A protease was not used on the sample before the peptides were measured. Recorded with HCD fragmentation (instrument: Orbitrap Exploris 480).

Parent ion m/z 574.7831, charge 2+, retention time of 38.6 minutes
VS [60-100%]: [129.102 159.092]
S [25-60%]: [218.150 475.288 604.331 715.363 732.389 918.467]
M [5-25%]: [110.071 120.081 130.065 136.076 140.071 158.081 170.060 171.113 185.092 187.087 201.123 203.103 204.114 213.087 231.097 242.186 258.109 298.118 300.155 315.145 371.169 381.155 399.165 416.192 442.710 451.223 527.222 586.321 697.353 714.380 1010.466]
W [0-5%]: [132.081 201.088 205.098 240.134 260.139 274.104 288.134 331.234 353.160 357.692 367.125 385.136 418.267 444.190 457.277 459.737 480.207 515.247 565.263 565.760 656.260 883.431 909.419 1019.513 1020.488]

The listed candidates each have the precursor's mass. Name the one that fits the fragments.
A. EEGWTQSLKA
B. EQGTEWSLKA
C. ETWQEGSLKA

Result: C, ETWQEGSLKA. Looking at matched b and y ions, we get 4 for A, 5 for B and 10 for C.

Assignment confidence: 0.99
Identified fragments: 159.092 = imm. W, 201.123 = y2-NH3, 203.103 = a2, 213.087 = b2-H2O, 218.150 = y2, 231.097 = b2, 242.186 = int LK, 258.109 = int QE, 260.139 = int TW-CO, 274.104 = int EGS, 288.134 = int TW, 315.145 = int WQ, 331.234 = y3, 357.692 = y7-H2O++, 399.165 = b3-H2O, 416.192 = int TWQ, 418.267 = y4, 444.190 = int WQE, 451.223 = y8-NH3++, 457.277 = y5-H2O, 459.737 = y8++, 475.288 = y5, 527.222 = b4-H2O, 586.321 = y6-H2O, 604.331 = y6, 714.380 = y7-H2O, 715.363 = y7-NH3, 732.389 = y7, 918.467 = y8, 1019.513 = y9